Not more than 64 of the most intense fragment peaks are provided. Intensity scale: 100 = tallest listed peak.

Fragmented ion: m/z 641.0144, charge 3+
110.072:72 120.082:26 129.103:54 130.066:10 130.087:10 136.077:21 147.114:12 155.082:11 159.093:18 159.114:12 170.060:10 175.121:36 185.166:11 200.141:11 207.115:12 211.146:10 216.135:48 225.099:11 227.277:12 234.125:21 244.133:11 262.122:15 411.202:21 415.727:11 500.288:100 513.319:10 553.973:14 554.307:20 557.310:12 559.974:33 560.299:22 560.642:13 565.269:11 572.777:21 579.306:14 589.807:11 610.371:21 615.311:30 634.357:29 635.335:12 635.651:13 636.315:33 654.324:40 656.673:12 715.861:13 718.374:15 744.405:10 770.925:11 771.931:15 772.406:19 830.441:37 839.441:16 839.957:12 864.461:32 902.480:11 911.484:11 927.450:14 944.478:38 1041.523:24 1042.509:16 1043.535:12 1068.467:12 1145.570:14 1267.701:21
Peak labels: 175.121 (y1), 500.288 (y4), 615.311 (y5), 830.441 (y7), 415.727 (y7²⁺), 944.478 (y8), 1267.701 (y11), 634.357 (y11²⁺), 770.925 (y14²⁺), 839.441 (y15²⁺), 559.974 (y15³⁺), 244.133 (b2), 654.324 (b6), 864.461 (b8), 589.807 (b11²⁺), 927.450 (y8-NH3), 636.315 (b6-H2O), 216.135 (a2), 635.335 (parent-NH3³⁺), 211.146 (PL internal), 225.099 (HS internal), 411.202 (VHSS internal), 110.072 (immonium H)
Putative peptide: [+57.0215]-SVHSSVPLLNSKDPIDR
Confidence: 0.45
Also possible: SVH[+57.0215]SSVPLLNSKDPIDR (0.20); something else (0.35)

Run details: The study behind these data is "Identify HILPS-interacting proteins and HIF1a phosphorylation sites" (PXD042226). The sample was sourced from Homo sapiens. Experimental condition: material: RNA pull-down eluate; treatment: bait: biotinylated sense HILPS RNA. Digested with trypsin. Tandem mass spectra were obtained on Q Exactive by means of HCD fragmentation.